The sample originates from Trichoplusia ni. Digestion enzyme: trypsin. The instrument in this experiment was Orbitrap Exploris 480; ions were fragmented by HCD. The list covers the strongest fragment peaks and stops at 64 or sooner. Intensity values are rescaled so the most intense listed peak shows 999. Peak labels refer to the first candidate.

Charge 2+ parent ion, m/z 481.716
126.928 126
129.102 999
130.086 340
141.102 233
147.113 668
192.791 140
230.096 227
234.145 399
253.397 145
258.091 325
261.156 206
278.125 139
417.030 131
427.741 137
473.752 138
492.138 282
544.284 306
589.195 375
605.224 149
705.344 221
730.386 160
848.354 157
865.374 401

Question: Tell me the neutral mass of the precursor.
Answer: It is 961.417 Da, since (m/z − 1.00728) × 2 gives that value.

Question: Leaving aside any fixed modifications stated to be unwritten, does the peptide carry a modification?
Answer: Modified: yes (carbamidomethylation on C2).

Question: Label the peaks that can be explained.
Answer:
mz,ion
147.113,y1
261.156,y2
705.344,y6
865.374,y7
258.091,b2
589.195,b5
129.102,y1-H2O
130.086,y1-NH3
848.354,y7-NH3
230.096,a2
492.138,C(cam)SED internal

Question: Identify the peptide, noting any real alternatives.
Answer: PC(cam)SEDINK (prob. 99%)